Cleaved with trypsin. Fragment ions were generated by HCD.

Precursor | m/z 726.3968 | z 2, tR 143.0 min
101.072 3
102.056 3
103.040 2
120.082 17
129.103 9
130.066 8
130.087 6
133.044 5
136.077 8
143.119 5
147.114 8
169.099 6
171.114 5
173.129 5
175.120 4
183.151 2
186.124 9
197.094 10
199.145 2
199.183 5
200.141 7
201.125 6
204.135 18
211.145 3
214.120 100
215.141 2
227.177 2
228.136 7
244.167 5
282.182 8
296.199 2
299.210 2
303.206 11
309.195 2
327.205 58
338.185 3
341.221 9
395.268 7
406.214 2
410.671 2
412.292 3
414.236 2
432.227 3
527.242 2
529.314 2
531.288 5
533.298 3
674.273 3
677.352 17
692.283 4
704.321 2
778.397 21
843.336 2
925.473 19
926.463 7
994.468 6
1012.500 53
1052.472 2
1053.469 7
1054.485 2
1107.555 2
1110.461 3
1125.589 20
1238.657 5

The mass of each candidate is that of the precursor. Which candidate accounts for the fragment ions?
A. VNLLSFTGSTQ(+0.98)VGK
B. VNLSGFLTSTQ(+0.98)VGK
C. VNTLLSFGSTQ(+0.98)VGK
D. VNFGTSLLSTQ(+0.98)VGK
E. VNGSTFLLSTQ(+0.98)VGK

A.

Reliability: 0.99
Fragment annotation: 147.11: y1, 204.14: y2, 303.21: y3, 533.30: y5, 677.35: y7, 778.40: y8, 925.47: y9, 1012.50: y10, 1125.59: y11, 1238.66: y12, 214.12: b2, 327.21: b3, 129.10: y1-18, 130.09: y1-17, 414.24: y4-18, 197.09: b2-17, 309.20: b3-18, 186.12: a2, 299.21: a3, 173.13: internal-LS-28, 199.18: internal-LL-28, 200.14: internal-NL-28, 201.13: internal-LS, 227.18: internal-LL, 228.14: internal-NL, 341.22: internal-NLL, 120.08: immonium F